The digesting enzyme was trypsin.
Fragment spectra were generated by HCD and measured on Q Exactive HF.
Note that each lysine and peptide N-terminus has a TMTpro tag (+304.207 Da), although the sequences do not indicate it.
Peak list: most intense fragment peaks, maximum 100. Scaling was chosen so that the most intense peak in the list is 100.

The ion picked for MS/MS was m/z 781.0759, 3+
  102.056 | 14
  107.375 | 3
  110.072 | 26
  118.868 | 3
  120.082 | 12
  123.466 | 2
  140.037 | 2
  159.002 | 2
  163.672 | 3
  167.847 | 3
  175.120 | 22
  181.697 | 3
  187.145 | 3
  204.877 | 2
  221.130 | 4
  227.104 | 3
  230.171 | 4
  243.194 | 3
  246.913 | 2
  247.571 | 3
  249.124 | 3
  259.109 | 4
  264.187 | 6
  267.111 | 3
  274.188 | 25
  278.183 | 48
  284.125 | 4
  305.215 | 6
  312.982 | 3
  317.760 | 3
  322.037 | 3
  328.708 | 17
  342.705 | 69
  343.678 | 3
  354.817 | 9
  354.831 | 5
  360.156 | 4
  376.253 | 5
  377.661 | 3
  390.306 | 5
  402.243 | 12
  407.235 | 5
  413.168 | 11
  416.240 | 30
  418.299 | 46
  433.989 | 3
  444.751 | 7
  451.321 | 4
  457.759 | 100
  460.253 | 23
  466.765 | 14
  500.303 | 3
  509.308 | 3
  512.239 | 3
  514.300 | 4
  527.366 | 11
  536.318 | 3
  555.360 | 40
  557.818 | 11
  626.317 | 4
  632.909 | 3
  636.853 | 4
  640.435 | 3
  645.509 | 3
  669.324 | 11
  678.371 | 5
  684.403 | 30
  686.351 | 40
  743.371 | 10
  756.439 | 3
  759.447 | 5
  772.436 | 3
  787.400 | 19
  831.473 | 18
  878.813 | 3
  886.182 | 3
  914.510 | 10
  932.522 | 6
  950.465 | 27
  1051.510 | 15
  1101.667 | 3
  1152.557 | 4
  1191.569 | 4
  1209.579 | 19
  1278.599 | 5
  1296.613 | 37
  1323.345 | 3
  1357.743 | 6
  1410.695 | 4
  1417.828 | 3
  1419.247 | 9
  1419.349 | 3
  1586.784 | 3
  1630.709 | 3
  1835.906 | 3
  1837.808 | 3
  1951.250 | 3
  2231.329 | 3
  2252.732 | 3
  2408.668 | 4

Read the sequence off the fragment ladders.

For precursor m/z 781.0759 and charge 3+: neutral mass 2340.206 Da.

From the C-terminus, the y series, with water plus one proton (19.018) as its origin:
y1 175.120: +156.102 = R
y2 274.188: +99.068 = V
y? 460.253: +186.065 = tentatively W, or A + D, or E + G, order unknown
y? 686.351: +226.098 = tentatively E + P, order unknown
y? 787.400: +101.049 = T
y? 950.465: +163.065 = Y
y? 1051.510: +101.045 = T
y? 1152.557: +101.047 = T
y? 1209.579: +57.022 = G
y? 1296.613: +87.034 = S
Subtract the last y ion from the whole peptide (MH+): 1044.60 = an open gap

Reading the b ions from the N-terminus, with a proton (1.007) as the start:
b1 418.299: +417.292 = L/I with the terminal +304.21
b2 555.360: +137.061 = H
b3 684.403: +129.043 = E
b4 831.473: +147.070 = F
b5 932.522: +101.049 = T

b 932.522 plus y 1296.613 differs from the neutral mass plus two protons by 113.09 = L/I

Partial sequence: LHEFTLSGTTYT[gap 226.098][gap 186.065]VR. Leu and Ile weigh the same, so both are written L.

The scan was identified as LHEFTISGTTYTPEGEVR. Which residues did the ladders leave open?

- PE: calculated 226.095, observed 226.098
- GE: calculated 186.064, observed 186.065
The peptide's calculated mass is 2340.192 Da.

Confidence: almost certain, 99%
Labelled peaks: 175.120 (y1) | 274.188 (y2) | 460.253 (y4) | 686.351 (y6) | 343.678 (y6++) | 787.400 (y7) | 950.465 (y8) | 1051.510 (y9) | 1152.557 (y10) | 1209.579 (y11) | 1296.613 (y12) | 418.299 (b1) | 555.360 (b2) | 278.183 (b2++) | 684.403 (b3) | 342.705 (b3++) | 831.473 (b4) | 416.240 (b4++) | 932.522 (b5) | 466.765 (b5++) | 669.324 (y6-NH3) | 1191.569 (y11-H2O) | 1278.599 (y12-H2O) | 407.235 (b4-H2O++) | 914.510 (b5-H2O) | 457.759 (b5-H2O++) | 514.300 (b6-H2O++) | 557.818 (b7-H2O++) | 636.853 (b9-H2O++) | 390.306 (a1) | 527.366 (a2) | 221.130 (internal-FT-CO) | 227.104 (internal-PE) | 249.124 (internal-FT) | 267.111 (internal-HE) | 284.125 (internal-PEG) | 413.168 (internal-PEGE) | 512.239 (internal-PEGEV) | 102.056 (imm. E) | 110.072 (imm. H) | 120.082 (imm. F) | 305.215 (cleaved tag)